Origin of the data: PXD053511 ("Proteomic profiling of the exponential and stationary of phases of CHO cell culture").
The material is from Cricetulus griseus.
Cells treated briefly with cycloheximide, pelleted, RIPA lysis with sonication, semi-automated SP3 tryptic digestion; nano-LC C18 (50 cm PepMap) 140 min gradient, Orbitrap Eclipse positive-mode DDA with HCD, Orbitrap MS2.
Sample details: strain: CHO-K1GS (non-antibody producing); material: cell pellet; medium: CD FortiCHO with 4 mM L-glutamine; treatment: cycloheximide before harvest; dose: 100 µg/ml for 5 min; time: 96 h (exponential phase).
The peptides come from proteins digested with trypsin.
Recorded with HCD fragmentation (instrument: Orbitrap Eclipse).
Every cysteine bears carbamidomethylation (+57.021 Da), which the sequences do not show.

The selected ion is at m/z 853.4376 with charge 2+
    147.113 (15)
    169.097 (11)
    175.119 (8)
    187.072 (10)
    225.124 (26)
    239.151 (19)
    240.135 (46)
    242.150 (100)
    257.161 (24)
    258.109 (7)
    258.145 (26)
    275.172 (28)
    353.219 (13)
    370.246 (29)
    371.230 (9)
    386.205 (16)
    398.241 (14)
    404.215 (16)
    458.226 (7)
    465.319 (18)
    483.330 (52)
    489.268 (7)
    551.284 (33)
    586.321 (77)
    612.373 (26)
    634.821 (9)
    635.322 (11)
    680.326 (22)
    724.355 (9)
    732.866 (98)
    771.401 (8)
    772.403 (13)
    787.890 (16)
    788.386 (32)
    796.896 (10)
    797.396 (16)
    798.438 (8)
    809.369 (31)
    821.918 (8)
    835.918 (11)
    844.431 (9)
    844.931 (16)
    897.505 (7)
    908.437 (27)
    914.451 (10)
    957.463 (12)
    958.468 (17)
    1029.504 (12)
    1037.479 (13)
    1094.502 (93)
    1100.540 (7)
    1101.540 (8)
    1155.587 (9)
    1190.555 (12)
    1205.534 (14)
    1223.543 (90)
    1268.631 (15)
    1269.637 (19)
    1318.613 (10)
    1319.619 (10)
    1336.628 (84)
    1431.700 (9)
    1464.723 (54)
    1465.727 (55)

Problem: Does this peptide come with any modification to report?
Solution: None to report.

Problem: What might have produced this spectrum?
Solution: IQKLEGEVEEFEQK
Probability: 99%

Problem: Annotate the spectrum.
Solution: 147.11 (y1+); 225.12 (b2-NH3+); 242.15 (b2+); 257.16 (y2-H2O+); 258.11 (internal EQ); 258.15 (y2-NH3+); 275.17 (y2+); 353.22 (b3-NH3+); 370.25 (b3+); 371.23 (internal KLE); 386.21 (y3-H2O+); 404.22 (y3+); 465.32 (b4-H2O+); 483.33 (b4+); 551.28 (y4+); 612.37 (b5+); 680.33 (y5+); 724.36 (y12-NH3++); 732.87 (y12++); 787.89 (y13-H2O++); 788.39 (y13-NH3++); 796.90 (y13++); 797.40 (y13++ M+1); 798.44 (b7+); 809.37 (y6+); 844.43 (precursor-H2O++); 844.93 (precursor-NH3++); 897.51 (b8+); 908.44 (y7+); 1037.48 (y8+); 1094.50 (y9+); 1155.59 (b10+); 1205.53 (y10-H2O+); 1223.54 (y10+); 1318.61 (y11-H2O+); 1319.62 (y11-H2O+ M+1); 1336.63 (y11+); 1431.70 (b12+); 1464.72 (y12+); 1465.73 (y12+ M+1)
Probably co-isolated: DATSGQEVVTAGATPAAAGEGQPPSTGK/3 at m/z 852.41, with 187.07 (b2+); 489.27 (y5+); 586.32 (y6+); 771.40 (y8+); 957.46 (y10+)